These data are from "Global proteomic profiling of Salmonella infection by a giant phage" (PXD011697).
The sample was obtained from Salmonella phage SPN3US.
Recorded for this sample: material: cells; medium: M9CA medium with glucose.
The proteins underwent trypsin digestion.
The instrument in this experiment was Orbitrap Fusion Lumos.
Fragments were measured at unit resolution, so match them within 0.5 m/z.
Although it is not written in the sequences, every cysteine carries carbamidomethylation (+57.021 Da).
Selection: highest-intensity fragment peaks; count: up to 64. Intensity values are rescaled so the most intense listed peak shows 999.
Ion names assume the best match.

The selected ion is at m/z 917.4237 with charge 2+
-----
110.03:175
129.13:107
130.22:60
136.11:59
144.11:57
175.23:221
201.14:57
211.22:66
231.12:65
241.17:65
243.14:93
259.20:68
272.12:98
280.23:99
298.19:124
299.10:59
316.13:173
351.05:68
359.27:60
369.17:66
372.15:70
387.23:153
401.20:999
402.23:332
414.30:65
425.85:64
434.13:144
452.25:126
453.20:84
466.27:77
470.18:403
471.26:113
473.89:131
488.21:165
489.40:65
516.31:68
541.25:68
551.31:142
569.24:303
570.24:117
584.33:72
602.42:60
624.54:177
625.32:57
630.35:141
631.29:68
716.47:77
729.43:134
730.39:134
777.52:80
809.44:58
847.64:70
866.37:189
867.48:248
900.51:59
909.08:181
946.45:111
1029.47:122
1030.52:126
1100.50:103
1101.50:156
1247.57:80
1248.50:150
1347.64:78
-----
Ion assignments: y1 175.23 | y3 401.20 | y4 516.31 | y5 630.35 | y6 729.43 | y7 866.37 | y8 1029.47 | y9 1100.50 | y10 1247.57 | y10++ 624.54 | b2 259.20 | b3 316.13 | b4 387.23 | b5 488.21 | b2-H2O 241.17 | b3-H2O 298.19 | b4-H2O 369.17 | b5-H2O 470.18 | b6-H2O 569.24 | b7-H2O 716.47 | a1 144.11 | a2 231.12 | a4 359.27 | imm(H) 110.03 | imm(Y) 136.11 | y3 13C 402.23 | b5-H2O 13C 471.26 | b5 13C 489.40 | b6-H2O 13C 570.24 | y5 13C 631.29
Peptide matches: {"[Acetyl]-ESGATVFAYHVNDPER": 0.85}
Chemical formula: C80H116N22O28
Error: -0.1 ppm